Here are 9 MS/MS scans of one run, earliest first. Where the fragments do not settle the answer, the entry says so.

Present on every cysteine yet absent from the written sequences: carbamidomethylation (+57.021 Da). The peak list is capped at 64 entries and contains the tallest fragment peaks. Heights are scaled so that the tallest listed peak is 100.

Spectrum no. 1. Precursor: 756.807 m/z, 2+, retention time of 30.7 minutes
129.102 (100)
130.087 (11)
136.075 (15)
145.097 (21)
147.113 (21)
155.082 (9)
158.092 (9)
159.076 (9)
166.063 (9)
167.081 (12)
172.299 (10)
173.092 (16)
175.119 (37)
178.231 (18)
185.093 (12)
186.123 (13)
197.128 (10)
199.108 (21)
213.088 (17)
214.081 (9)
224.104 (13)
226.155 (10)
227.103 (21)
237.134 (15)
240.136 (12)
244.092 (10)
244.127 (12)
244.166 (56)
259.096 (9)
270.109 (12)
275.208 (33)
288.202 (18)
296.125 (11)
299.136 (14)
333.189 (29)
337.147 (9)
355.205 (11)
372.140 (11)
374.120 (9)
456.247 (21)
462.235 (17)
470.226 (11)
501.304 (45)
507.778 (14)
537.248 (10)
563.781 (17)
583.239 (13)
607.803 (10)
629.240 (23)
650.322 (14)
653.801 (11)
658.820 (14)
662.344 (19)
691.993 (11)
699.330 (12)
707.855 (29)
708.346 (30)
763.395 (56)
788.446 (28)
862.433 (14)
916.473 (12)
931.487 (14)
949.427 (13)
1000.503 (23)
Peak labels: y(7) at 763.395, y(1) at 175.119, y(3) at 333.189, a(2) at 145.097, y(6) at 662.344, y(4) at 462.235, b(2) at 173.092, y(9)-H3PO4 at 931.487, b(4)-H3PO4 at 299.136, y(1)-NH3 at 158.092, b(2)-H2O at 155.082
Sequence: TAS(+79.97)GSS(+79.97)VTSLEGTR [0.60]; alternatively TASGS(+79.97)S(+79.97)VTSLEGTR [0.30]
Localization is not certain.
Protein's organism: Mus musculus

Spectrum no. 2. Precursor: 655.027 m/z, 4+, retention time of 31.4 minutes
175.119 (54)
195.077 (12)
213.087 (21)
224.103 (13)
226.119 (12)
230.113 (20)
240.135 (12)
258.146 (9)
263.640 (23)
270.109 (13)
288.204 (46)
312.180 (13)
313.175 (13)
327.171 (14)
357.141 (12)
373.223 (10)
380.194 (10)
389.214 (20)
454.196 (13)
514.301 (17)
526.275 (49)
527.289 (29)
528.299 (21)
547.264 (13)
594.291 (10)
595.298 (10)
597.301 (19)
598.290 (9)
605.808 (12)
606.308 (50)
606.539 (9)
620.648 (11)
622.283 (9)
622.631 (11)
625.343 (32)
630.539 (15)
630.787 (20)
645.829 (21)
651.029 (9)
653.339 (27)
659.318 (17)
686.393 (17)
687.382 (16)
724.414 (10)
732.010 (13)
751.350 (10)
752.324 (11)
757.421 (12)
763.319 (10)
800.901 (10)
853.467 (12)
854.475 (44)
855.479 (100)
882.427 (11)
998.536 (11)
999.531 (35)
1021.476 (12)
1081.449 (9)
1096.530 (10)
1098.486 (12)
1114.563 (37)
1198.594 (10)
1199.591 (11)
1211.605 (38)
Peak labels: y(1) at 175.119, y(4) at 526.275, y(5) at 625.343, y(4)²⁺ at 263.640, b(2)-NH3 at 213.087, b(2) at 230.113, y(3) at 389.214, parent-H3PO4⁴⁺ iso1 at 630.787, parent-H3PO4⁴⁺ at 630.539, y(5)²⁺ at 313.175, y(9)-H2O²⁺ at 547.264, y(6) at 724.414, y(13)-H3PO4²⁺ at 763.319
Sequence: TQELRS(+79.97)AKDS(+79.97)DDEEEVVHVDR [0.90]
Chemical formula: C99H163N31O48P2 | Explained intensity: 25% | Backbone bonds with an ion: 6 of 20 | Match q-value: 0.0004 | Protein's organism: Mus musculus

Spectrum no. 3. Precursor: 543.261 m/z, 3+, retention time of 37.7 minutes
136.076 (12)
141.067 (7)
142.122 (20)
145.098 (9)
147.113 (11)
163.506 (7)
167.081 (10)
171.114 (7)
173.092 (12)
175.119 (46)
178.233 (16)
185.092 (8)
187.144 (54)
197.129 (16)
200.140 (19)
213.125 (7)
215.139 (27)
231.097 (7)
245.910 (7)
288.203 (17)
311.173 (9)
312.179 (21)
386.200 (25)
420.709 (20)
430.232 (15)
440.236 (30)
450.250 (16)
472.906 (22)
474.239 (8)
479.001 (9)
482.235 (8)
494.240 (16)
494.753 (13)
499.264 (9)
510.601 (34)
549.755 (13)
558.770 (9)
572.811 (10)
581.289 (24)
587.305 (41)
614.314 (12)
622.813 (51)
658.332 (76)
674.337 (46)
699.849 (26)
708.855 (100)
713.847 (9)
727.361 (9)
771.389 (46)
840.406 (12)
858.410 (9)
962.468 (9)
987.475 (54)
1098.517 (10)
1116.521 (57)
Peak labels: y(12)-H3PO4²⁺ at 708.855, y(11)-H3PO4²⁺ at 658.332, y(9)-H3PO4 at 1116.521, a(2) at 187.144, y(8)-H3PO4 at 987.475, y(10)-H3PO4²⁺ at 622.813, y(5) at 674.337, y(6) at 771.389, y(1) at 175.119, y(4) at 587.305, parent-H3PO4³⁺ at 510.601, y(3) at 440.236, b(2) at 215.139, y(6)²⁺ at 386.200, y(2) at 312.179, y(7)-H3PO4²⁺ at 420.709, AK internal at 200.140, y(8)-H3PO4²⁺ at 494.240, b(2)-H2O at 197.129, TAKE internal at 430.232, TA internal at 173.092, y(7)-H3PO4 at 840.406, PS-H2O internal at 167.081, TA-CO internal at 145.098, y(9)-H3PO4²⁺ at 558.770, PS internal at 185.092
Sequence: ITAKEFS(+79.97)PSFQHR [0.99]
Chemical formula: C70H107N20O23P | Explained intensity: 71% | Backbone bonds with an ion: 7 of 12 | Protein's organism: Mus musculus

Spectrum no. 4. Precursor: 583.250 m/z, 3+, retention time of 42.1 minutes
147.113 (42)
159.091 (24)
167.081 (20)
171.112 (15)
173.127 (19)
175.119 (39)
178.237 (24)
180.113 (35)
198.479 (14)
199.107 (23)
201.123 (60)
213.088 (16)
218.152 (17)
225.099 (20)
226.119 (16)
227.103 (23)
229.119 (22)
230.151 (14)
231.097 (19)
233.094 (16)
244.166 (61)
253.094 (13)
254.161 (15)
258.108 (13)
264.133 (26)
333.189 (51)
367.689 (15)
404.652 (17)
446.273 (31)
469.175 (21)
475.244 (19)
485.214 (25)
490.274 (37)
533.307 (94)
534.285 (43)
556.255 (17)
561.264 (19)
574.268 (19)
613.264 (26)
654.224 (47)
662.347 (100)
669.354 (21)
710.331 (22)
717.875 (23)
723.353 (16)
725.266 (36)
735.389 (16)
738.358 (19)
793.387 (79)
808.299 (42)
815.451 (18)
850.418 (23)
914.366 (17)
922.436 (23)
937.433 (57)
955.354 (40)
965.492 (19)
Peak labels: y(6) at 662.347, y(5) at 533.307, y(7) at 793.387, SL internal at 201.123, y(3) at 333.189, b(6) at 654.224, b(8)-H2O at 808.299, b(9) at 955.354, y(1) at 175.119, b(7) at 725.266, y(4) at 446.273, b(5)-H3PO4 at 485.214, y(8) at 922.436, b(9)-H2O²⁺ at 469.175, TE internal at 231.097, SL-CO internal at 173.127, b(8)-H2O²⁺ at 404.652, TE-H2O internal at 213.088, DAA internal at 258.108
Sequence: RGSS(+79.97)DAATEMESLSAR [0.55]; alternatively RGS(+79.97)SDAATEMESLSAR [0.45]
Localization is not certain.
Protein's organism: Mus musculus

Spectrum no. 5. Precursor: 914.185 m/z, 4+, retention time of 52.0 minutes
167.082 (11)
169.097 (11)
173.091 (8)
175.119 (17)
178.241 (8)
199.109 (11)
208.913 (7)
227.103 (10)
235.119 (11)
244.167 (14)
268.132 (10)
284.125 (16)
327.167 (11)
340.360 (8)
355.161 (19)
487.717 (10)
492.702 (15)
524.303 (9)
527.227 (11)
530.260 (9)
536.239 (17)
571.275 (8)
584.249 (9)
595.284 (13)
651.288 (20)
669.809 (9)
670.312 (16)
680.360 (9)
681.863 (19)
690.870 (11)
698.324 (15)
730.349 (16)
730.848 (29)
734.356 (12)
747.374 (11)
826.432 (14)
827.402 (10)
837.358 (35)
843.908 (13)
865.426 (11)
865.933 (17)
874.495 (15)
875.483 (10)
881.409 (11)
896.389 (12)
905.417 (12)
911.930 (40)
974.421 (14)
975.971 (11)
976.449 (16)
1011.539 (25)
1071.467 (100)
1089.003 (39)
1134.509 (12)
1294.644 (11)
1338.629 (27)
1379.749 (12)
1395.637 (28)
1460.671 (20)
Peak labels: y(10) at 1071.467, y(19)²⁺ at 911.930, y(23)²⁺ at 1089.003, y(8) at 837.358, b(13)-NH3²⁺ at 730.848, y(14) at 1395.637, y(13) at 1338.629, b(13)-NH3 at 1460.671, y(6) at 651.288, PEGA internal at 355.161, y(10)²⁺ at 536.239, y(1) at 175.119, PEG internal at 284.125, b(13)-H2O²⁺ at 730.349, b(8) at 976.449, y(14)²⁺ at 698.324, y(9) at 974.421, b(13)-H3PO4 at 1379.749, AP internal at 169.097, y(10)-H2O²⁺ at 527.227, y(21)²⁺ at 975.971, PE-CO internal at 199.109, PH internal at 235.119, PE internal at 227.103, y(9)²⁺ at 487.717, y(13)²⁺ at 669.809, TA internal at 173.091
Sequence: QRS(+79.97)LEKGPSLSVDPEGAPSTAAGPGLPHGEGSTACR [0.35]; alternatively QRSLEKGPSLS(+79.97)VDPEGAPSTAAGPGLPHGEGSTACR [0.30]; alternatively QRSLEKGPS(+79.97)LSVDPEGAPSTAAGPGLPHGEGSTACR [0.25]
Localization is not certain.
Protein's organism: Mus musculus

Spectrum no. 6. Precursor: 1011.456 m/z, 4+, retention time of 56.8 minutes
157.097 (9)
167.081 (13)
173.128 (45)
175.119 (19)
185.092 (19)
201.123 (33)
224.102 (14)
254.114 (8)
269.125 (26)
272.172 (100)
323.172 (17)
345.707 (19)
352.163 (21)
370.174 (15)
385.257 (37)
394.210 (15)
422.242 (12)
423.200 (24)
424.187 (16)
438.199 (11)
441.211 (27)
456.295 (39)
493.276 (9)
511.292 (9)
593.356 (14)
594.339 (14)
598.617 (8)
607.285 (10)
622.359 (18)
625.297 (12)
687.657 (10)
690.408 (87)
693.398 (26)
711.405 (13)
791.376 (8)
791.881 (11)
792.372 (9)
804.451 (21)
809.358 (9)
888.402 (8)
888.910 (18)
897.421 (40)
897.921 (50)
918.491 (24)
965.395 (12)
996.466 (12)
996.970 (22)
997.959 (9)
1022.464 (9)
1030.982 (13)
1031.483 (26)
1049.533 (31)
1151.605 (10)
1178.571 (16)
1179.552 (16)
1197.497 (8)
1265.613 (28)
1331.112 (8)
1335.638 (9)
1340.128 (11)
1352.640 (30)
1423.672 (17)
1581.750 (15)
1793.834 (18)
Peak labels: y(2) at 272.172, y(6) at 690.408, y(17)²⁺ iso1 at 897.921, a(2) at 173.128, y(17)²⁺ at 897.421, y(4) at 456.295, y(3) at 385.257, b(2) at 201.123, y(9) at 1049.533, y(12) at 1352.640, y(11) at 1265.613, PGNTA internal at 441.211, b(8)-H2O at 693.398, y(20)-H3PO4²⁺ iso1 at 1031.483, PGN internal at 269.125, y(8) at 918.491, y(19)²⁺ iso1 at 996.970, y(7) at 804.451, PS internal at 185.092, y(6)²⁺ at 345.707, y(1) at 175.119, y(17)-NH3²⁺ at 888.910, b(7)-H2O at 622.359, y(17) at 1793.834, y(13) at 1423.672, y(10) at 1178.571, PGNT internal at 370.174, y(15) at 1581.750, y(7)-NH3²⁺ at 394.210, y(5) at 593.356, b(8) at 711.405, PS-H2O internal at 167.081, y(20)-H3PO4²⁺ at 1030.982, y(19)²⁺ at 996.466, y(15)²⁺ iso1 at 791.881, b(13) at 1151.605, VG internal at 157.097, y(17)-H2O²⁺ at 888.402, y(15)²⁺ at 791.376, y(17)³⁺ at 598.617
Sequence: TVVGPSVAPGNTAPS(+79.97)PSSPTS(+79.97)PTPDGTASSEMNNPHAIPR [0.45]; alternatively TVVGPSVAPGNTAPSPSS(+79.97)PTS(+79.97)PTPDGTASSEMNNPHAIPR [0.30]; alternatively TVVGPSVAPGNTAPSPS(+79.97)SPTS(+79.97)PTPDGTASSEMNNPHAIPR [0.10]; alternatively TVVGPSVAPGNTAPS(+79.97)PSS(+79.97)PTSPTPDGTASSEMNNPHAIPR [0.05]
Localization is not certain.
Protein's organism: Mus musculus

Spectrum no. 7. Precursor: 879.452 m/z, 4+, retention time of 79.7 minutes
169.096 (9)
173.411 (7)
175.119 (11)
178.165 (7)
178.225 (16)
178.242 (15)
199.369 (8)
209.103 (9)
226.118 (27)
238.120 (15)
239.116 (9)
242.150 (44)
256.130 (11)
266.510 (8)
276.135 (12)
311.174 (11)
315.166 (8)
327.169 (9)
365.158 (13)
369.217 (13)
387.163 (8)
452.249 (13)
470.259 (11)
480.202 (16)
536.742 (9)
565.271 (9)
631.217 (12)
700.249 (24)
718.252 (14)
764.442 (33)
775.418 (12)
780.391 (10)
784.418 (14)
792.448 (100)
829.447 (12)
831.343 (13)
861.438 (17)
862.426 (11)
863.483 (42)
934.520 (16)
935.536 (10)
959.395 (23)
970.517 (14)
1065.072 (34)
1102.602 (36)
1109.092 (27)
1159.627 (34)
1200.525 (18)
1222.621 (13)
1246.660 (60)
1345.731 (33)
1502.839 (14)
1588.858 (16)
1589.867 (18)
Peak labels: y(7) at 792.448, y(13) at 1246.660, LQ internal at 242.150, y(8) at 863.483, y(11) at 1102.602, y(23)²⁺ at 1065.072, y(12) at 1159.627, y(14) at 1345.731, GPA internal at 226.118, b(7)-H2O at 700.249, b(9) at 959.395, y(17) iso1 at 1589.867, b(12) at 1200.525, y(17) at 1588.858, b(9)²⁺ at 480.202, y(9) at 934.520, PAS-H2O internal at 238.120, b(7) at 718.252, b(8) at 831.343, b(4)-H3PO4 at 365.158, y(7)-NH3 at 775.418, b(6) at 631.217, y(1) at 175.119, PAS internal at 256.130, PGTLT internal at 470.259, b(2) at 209.103, b(10)²⁺ at 536.742, PA internal at 169.096, GAVS internal at 315.166
Sequence: AHSS(+79.97)PASLQLGAVSPGTLTASGVVSGPAAAPAAQHLR [0.75]; alternatively AHS(+79.97)SPASLQLGAVSPGTLTASGVVSGPAAAPAAQHLR [0.25]
Localization is not certain.
Protein's organism: Mus musculus

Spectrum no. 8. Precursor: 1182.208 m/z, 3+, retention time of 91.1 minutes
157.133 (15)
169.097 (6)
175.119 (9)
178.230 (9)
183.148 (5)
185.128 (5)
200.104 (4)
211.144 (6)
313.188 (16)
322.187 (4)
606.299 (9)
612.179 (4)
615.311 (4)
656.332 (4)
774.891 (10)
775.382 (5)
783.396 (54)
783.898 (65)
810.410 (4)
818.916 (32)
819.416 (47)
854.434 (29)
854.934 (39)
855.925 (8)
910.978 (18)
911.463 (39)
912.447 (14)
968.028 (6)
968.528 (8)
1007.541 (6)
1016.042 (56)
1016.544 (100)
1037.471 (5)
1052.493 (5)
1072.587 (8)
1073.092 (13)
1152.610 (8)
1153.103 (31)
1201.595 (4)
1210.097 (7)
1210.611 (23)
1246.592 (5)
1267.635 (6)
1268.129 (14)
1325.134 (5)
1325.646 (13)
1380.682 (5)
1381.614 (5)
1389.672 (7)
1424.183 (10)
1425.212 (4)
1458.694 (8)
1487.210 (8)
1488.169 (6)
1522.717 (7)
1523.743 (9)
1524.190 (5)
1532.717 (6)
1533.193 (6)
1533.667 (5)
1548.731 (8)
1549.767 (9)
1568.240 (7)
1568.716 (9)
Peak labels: y(20)²⁺ iso1 at 1016.544, y(15)²⁺ iso1 at 783.898, y(20)²⁺ at 1016.042, y(15)²⁺ at 783.396, y(16)²⁺ iso1 at 819.416, y(17)²⁺ iso1 at 854.934, y(16)²⁺ at 818.916, y(17)²⁺ at 854.434, y(18)²⁺ at 910.978, b(3) at 313.188, a(2) at 157.133, y(24)²⁺ iso1 at 1268.129, y(25)²⁺ iso1 at 1325.646, y(21)²⁺ iso1 at 1073.092, y(15)-NH3²⁺ at 774.891, y(1) at 175.119, y(11)²⁺ at 606.299, y(15)-NH3 at 1548.731, y(22)²⁺ at 1152.610, y(21)²⁺ at 1072.587, y(23)²⁺ at 1210.097, y(24)²⁺ at 1267.635, y(20)-NH3²⁺ at 1007.541, y(13)-NH3 at 1380.682, b(2) at 185.128, y(25)²⁺ at 1325.134, y(16)-NH3²⁺ at 810.410, y(23)-NH3²⁺ at 1201.595, y(2) at 322.187
Sequence: AIQAGCS(+79.97)QDDDCLPLLAAPASVSGRPGSSFNFR [0.90]
Chemical formula: C146H231N44O53PS2 | Explained intensity: 67% | Backbone bonds with an ion: 15 of 32 | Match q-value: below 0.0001 | Protein's organism: Mus musculus

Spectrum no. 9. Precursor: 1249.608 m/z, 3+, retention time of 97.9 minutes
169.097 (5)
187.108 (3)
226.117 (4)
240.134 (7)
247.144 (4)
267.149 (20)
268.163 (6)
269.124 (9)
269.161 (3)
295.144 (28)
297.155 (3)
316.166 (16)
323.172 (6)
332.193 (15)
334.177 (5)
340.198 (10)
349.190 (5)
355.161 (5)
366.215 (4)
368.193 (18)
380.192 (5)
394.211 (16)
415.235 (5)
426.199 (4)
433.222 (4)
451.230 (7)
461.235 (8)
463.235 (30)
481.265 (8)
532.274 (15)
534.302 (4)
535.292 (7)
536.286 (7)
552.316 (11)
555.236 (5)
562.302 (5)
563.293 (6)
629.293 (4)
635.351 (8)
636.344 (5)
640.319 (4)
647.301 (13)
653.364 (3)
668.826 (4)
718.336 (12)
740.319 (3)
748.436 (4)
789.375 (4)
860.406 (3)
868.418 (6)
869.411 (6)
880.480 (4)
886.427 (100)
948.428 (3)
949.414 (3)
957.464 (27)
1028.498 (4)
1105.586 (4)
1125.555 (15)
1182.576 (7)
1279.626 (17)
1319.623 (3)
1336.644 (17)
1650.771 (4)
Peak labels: y(9) at 886.427, b(4)-H2O at 463.235, b(2) at 295.144, y(10) at 957.464, a(2) at 267.149, VPGN internal at 368.193, y(15) at 1336.644, y(14) at 1279.626, b(3) at 394.211, FVS-H2O internal at 316.166, y(5) at 532.274, y(3) at 332.193, y(12) at 1125.555, y(6) at 647.301, y(7) at 718.336, PGNVLA internal at 552.316, PGN internal at 269.124, y(4) at 461.235, y(13) at 1182.576, PAA internal at 240.134, PGPA internal at 323.172, y(9)-H2O at 868.418, FVS internal at 334.177, PAAD internal at 355.161, b(5)-H2O at 562.302, PA internal at 169.097, y(14)²⁺ at 640.319, PAADA internal at 426.199, y(15)²⁺ at 668.826, y(11) at 1028.498, y(8) at 789.375, a(3) at 366.215, GPA internal at 226.117, y(6)-H2O at 629.293, FV internal at 247.144, GPAA internal at 297.155, VS internal at 187.108, y(15)-NH3 at 1319.623
Sequence: FFVSVPGNVLATLNGSVLDS(+79.97)PSEGPGPAAPAADAEGQK [0.65]; alternatively FFVSVPGNVLATLNGS(+79.97)VLDSPSEGPGPAAPAADAEGQK [0.10]; alternatively FFVSVPGNVLAT(+79.97)LNGSVLDSPSEGPGPAAPAADAEGQK [0.05]; alternatively other [0.20]
Localization is not certain.

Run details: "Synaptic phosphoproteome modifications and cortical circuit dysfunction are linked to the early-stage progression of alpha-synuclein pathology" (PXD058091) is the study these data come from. Organism: Mus musculus. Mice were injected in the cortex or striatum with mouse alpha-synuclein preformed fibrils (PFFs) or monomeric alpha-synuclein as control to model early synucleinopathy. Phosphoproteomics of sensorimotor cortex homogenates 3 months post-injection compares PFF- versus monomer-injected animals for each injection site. Cortex homogenized in ammonium bicarbonate with inhibitors, acetone precipitated, reduced/alkylated (iodoethanol), barocycler trypsin digestion, C18 desalting, PolyMAC phosphopeptide enrichment; nanoLC C18 160-min gradient, Orbitrap Fusion Lumos DDA HCD. Experimental condition: strain: C57; material: sensorimotor cortex homogenate; treatment: monomeric alpha-synuclein (control); time: 3 months post-injection; extract: phosphopeptide enrichment (PolyMAC). Protein digestion was performed with trypsin. Acquisition: HCD on Orbitrap Fusion Lumos.